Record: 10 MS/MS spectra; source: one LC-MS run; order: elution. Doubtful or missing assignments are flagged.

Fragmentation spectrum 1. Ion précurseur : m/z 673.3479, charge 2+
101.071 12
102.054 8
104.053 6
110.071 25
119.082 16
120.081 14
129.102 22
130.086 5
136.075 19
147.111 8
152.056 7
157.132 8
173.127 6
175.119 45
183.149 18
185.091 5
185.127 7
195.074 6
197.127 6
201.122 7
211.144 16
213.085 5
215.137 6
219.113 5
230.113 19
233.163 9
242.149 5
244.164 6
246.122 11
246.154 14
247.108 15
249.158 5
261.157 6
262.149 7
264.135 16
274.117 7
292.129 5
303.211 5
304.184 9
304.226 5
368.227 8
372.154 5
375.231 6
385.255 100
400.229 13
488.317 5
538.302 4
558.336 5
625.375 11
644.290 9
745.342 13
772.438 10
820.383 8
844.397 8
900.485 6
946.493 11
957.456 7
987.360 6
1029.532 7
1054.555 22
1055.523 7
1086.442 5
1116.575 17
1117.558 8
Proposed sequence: TQSEQFHLLSR
Confidence: high, 99%
PTMs: none | Error: +2.0 ppm | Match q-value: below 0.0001 | Species: Callithrix jacchus | Precursor neutral mass: 1344.681 Da
Ion assignments:
ion	m/z
Q immonium	101.07
E immonium	102.05
H immonium	110.07
F immonium	120.08
y1	175.12
b2-NH3	213.09
b2	230.11
y2	262.15
y5-H2O²⁺	304.18
y3	375.23
y4	488.32
y5	625.38
y6	772.44
y7	900.49
y8	1029.53
y9	1116.58

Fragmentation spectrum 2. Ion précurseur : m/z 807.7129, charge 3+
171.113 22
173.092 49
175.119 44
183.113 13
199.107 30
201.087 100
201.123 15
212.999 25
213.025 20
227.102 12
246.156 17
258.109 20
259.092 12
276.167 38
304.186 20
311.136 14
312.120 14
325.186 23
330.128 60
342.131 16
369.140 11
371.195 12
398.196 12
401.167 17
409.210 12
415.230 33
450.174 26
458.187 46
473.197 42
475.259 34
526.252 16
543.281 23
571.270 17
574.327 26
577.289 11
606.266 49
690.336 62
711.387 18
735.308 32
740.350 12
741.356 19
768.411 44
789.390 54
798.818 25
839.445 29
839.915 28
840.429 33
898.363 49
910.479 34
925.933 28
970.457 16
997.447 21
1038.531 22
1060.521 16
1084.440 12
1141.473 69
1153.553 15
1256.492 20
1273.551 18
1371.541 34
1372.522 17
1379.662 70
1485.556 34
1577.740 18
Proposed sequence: AEEAGIGDTPTPEDQAAGHVTQAR
Confidence: high, 99%
PTMs: none | Error: -1.5 ppm | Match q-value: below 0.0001 | Species: Callithrix jacchus | Precursor neutral mass: 2420.117 Da
Ion assignments:
ion	m/z
internal-GI	171.11
a2	173.09
y1	175.12
internal-VT-H2O	183.11
internal-TP	199.11
b2	201.09
internal-VT	201.12
internal-PE	227.10
y2	246.16
internal-EAG	258.11
internal-EE	259.09
b3-H2O	312.12
b3	330.13
internal-PED	342.13
internal-EAGI	371.20
b4	401.17
b5	458.19
y4	475.26
b6	571.27
y5	574.33
y11²⁺	577.29
y13²⁺	690.34
y6	711.39
y7	768.41
y15²⁺	789.39
y8	839.45
y16²⁺	839.92
y9	910.48
y18²⁺	925.93
y10	1038.53
y11	1153.55
y13	1379.66
y15	1577.74

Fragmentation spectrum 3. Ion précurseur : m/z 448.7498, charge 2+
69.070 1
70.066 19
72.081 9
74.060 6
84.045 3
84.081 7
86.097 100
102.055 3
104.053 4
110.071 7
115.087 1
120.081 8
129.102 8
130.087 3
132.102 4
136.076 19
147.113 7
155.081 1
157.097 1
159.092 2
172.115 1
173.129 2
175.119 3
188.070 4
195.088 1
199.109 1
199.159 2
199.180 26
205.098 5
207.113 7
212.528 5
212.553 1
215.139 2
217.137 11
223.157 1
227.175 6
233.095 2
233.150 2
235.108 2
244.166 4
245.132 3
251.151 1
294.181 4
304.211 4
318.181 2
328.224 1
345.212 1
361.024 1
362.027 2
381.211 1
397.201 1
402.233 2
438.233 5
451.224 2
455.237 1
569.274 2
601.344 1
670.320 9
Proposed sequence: LLTMGSFK
Confidence: high, 99%
PTMs: none | Error: +1.5 ppm | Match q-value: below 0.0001 | Precursor neutral mass: 895.485 Da
Ion assignments:
ion	m/z
T immonium	74.06
K-NH3 immonium	84.08
L/I immonium	86.10
M immonium	104.05
F immonium	120.08
y1-H2O	129.10
y1-NH3	130.09
y1	147.11
a2	199.18
internal-SF-CO	207.11
internal-LT	215.14
b2	227.18
internal-TM	233.10
internal-SF	235.11
y2	294.18
b3	328.22
y3	381.21
y4	438.23
y5	569.27
y6	670.32

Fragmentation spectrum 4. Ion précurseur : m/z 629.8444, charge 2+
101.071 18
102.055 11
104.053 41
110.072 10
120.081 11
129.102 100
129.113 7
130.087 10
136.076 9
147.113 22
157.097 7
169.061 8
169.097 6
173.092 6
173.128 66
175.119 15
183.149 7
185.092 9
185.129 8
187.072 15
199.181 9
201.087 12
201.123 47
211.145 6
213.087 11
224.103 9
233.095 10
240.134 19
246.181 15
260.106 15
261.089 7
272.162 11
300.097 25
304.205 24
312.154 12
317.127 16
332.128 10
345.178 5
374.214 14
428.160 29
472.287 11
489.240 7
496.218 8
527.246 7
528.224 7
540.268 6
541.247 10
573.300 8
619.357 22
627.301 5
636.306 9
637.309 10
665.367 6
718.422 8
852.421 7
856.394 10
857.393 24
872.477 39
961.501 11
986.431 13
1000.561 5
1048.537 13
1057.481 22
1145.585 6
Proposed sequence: IPSDQVFPTVR
Confidence: fairly high, 90%
PTMs: none | Error: +2.0 ppm | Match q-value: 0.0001 | Species: Callithrix jacchus | Precursor neutral mass: 1257.674 Da
Ion assignments:
ion	m/z
Q immonium	101.07
F immonium	120.08
R immonium	129.11
y1	175.12
a2	183.15
b2	211.15
y4	472.29
y10²⁺	573.30
y5	619.36
y6	718.42
y8	961.50
y9	1048.54
y10	1145.59
Probable second peptide in the scan: SLAEGYFDAAGR [z=2] - b2 201.12, b3 272.16, y4 374.21, y5 489.24, y6 636.31, y8 856.39

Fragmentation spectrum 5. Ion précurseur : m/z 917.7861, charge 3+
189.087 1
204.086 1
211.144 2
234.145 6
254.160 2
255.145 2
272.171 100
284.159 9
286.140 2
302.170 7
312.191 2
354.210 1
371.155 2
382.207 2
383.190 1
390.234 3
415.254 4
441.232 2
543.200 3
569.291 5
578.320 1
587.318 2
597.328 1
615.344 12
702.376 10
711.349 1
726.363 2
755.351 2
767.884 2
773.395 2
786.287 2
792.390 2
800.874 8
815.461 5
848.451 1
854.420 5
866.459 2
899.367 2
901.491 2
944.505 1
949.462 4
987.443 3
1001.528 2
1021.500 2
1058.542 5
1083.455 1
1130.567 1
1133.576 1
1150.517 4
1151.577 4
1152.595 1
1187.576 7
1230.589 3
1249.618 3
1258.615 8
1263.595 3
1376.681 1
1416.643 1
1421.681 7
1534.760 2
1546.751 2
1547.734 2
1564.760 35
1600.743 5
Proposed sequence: GEVPITEQPSLPSGEGDGGELSPQGVSK
Confidence: medium, 70%
Also possible: GEVPITEQPSLPSGEGDGGEISPQGVSK (very low, 30%)
The sequence fits with Ile and with Leu.
Precursor neutral mass: 2750.336 Da
Ion assignments (first sequence):
ion	m/z
y2	234.15
b3	286.14
internal-PIT	312.19
internal-PSGE	371.16
internal-PQGV	382.21
b4	383.19
y4	390.23
internal-PITE	441.23
internal-PSGEGD	543.20
internal-PITEQ	569.29
b6	597.33
y6	615.34
y7	702.38
b7	726.36
y17²⁺	800.87
y8	815.46
b8	854.42
y9	944.51
y20²⁺	949.46
y10	1001.53
y11	1058.54
b11-H2O	1133.58
b11	1151.58
y13	1230.59
y15	1416.64
y17	1600.74

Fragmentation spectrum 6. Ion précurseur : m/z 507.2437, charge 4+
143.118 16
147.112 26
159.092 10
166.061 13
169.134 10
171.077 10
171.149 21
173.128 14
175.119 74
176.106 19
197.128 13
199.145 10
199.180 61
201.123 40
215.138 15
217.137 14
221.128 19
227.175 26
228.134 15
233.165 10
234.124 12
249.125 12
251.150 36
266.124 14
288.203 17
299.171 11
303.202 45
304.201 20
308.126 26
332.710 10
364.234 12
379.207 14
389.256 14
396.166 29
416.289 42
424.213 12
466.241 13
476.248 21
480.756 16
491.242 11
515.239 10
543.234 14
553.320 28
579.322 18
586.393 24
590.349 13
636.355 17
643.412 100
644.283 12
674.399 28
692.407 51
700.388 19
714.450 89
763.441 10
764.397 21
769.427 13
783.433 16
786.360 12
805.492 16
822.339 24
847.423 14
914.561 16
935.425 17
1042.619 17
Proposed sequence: EFHFTSSTEIFM[Oxidation]HQLR
Confidence: fairly high, 90%
PTMs: oxidation on M12 | Error: +2.1 ppm | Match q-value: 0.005 | Precursor neutral mass: 2024.946 Da
Ion assignments:
ion	m/z
y1	175.12
y5³⁺	234.12
a2	249.13
y2	288.20
b3-H2O	396.17
y6²⁺	424.21
y7²⁺	480.76
parent-CH4SO⁴⁺	491.24
b4-H2O	543.23
y4	553.32
y5-CH4SO	636.36
b5-H2O	644.28
y6	847.42

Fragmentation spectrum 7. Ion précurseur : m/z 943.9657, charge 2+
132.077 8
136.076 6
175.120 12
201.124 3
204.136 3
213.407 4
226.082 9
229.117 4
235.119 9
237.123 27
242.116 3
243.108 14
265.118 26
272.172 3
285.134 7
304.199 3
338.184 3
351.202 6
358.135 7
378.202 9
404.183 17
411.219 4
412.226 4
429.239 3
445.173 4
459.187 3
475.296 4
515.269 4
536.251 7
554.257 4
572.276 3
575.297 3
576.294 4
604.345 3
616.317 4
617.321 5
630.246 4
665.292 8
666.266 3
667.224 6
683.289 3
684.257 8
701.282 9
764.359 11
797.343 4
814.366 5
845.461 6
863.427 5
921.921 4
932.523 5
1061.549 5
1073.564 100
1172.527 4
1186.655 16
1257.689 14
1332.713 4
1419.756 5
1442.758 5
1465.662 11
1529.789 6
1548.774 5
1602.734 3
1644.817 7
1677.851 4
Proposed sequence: NQDSGQAIPLVVESC[Carboxymethyl]IR
Confidence: high, 99%
PTMs: carboxymethylation on C15 | Error: -1.9 ppm | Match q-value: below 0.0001 | Precursor neutral mass: 1885.917 Da
Ion assignments:
ion	m/z
y1	175.12
internal-VE-CO	201.12
b2-NH3	226.08
internal-VE	229.12
b2	243.11
b3	358.14
b4	445.17
y4	536.25
b6	630.25
y5	665.29
b7-NH3	684.26
b7	701.28
y6	764.36
b8-NH3	797.34
b8	814.37
y7	863.43
y9	1073.56
y10	1186.66
y11	1257.69
y13	1442.76
y14	1529.79
y15	1644.82

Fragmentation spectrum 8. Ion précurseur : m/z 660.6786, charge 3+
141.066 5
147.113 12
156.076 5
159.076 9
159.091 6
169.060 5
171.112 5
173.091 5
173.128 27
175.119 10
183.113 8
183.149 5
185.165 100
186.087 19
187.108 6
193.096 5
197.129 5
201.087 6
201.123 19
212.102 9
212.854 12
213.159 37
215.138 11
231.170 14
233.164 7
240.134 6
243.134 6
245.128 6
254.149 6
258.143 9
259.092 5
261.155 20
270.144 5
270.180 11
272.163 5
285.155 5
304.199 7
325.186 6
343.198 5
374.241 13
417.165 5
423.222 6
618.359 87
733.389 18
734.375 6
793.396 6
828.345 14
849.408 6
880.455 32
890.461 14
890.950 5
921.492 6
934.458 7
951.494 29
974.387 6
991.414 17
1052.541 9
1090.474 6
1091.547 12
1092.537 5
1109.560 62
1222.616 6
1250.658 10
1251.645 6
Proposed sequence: LSSAEELSEIKEQLFEK
Confidence: fairly high, 90%
PTMs: none | Error: +2.1 ppm | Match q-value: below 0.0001 | Species: Callithrix jacchus | Precursor neutral mass: 1979.014 Da
Ion assignments:
ion	m/z
y1	147.11
a2	173.13
b2-H2O	183.11
b2	201.12
y2-H2O	258.14
b3-H2O	270.14
y3	423.22
y6	793.40
y15²⁺	890.46
y7	921.49
y10	1250.66

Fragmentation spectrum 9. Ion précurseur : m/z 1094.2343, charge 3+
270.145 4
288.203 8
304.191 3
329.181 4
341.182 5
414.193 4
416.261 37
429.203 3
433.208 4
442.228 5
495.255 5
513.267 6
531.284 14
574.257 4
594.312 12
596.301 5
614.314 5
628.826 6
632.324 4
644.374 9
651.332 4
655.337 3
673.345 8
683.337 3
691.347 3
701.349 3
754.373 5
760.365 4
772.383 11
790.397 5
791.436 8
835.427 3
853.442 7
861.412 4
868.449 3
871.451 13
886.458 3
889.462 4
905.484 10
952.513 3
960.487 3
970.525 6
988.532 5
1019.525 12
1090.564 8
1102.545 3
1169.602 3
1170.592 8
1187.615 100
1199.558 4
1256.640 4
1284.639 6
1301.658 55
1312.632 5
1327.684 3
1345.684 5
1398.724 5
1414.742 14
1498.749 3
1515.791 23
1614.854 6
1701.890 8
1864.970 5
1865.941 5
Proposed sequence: AVSTTATGTVVGGTAAAYSVTLNPANNFLDGALR
Confidence: high, 99%
PTMs: none | Error: +2.3 ppm | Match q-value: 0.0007 | Species: Callithrix jacchus | Precursor neutral mass: 3279.681 Da
Ion assignments:
ion	m/z
y2	288.20
internal-TLN	329.18
b4-H2O	341.18
y4	416.26
internal-FLDG	433.21
b5-H2O	442.23
b6-H2O	513.27
y11²⁺	594.31
b7-H2O	614.31
b7	632.32
y6	644.37
y12²⁺	651.33
b9-H2O	772.38
b9	790.40
y7	791.44
b10-H2O	871.45
b10	889.46
y8	905.48
b11-H2O	970.53
b11	988.53
y9	1019.53
y10	1090.56
y11-H2O	1169.60
y11-NH3	1170.59
y11	1187.62
b15-H2O	1256.64
y12-NH3	1284.64
y12	1301.66
b16-H2O	1327.68
b16	1345.68
b17-H2O	1398.72
y13	1414.74
y14	1515.79
y15	1614.85
y16	1701.89

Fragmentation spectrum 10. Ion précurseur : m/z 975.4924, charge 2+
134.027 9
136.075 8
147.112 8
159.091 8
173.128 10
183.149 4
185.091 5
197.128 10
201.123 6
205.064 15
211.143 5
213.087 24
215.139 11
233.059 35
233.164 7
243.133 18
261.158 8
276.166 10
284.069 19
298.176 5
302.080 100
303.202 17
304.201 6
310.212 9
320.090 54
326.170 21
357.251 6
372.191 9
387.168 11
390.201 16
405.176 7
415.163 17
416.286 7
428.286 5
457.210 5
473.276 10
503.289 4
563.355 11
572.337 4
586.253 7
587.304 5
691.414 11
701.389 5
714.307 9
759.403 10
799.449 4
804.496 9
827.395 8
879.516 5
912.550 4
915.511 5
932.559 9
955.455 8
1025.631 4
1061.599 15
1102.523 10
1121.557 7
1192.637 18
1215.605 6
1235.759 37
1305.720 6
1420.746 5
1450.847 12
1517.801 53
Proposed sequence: C[Carboxymethyl]ASIPDIMEQLQFIGVK
Confidence: high, 99%
PTMs: carboxymethylation on C1 | Error: +3.3 ppm | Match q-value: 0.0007 | Species: Callithrix jacchus | Precursor neutral mass: 1948.970 Da
Ion assignments:
ion	m/z
a1	134.03
y1	147.11
internal-SI-CO	173.13
internal-IP-CO	183.15
internal-PD-CO	185.09
internal-SI	201.12
a2	205.06
internal-IP	211.14
internal-PD	213.09
b2	233.06
internal-FI-CO	233.16
internal-FI	261.16
internal-SIP	298.18
b3-H2O	302.08
y3	303.20
b3	320.09
internal-IPD	326.17
b4-H2O	415.16
y4	416.29
internal-PDIM	457.21
y5	563.36
internal-PDIME	586.25
y6	691.41
internal-PDIMEQ	714.31
y13²⁺	759.40
y7	804.50
y8	932.56
y9	1061.60
y10	1192.64
y11	1305.72
y12	1420.75
y13	1517.80

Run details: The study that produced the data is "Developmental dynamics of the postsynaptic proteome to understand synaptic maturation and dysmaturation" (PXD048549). Organisms in this study: Callithrix jacchus and Mus musculus. The study tracks how the protein composition of the postsynaptic density changes during brain development in mice (2 to 12 weeks) and common marmosets (0 to 24 months) using label-free proteomics of purified postsynaptic density fractions. This dataset holds a single marmoset brain run, so it supports no within-dataset comparison. Conditions of this sample: health: normal; time: adult; extract: postsynaptic density fraction. The protease here was trypsin. Measured on Q Exactive HF-X (HCD).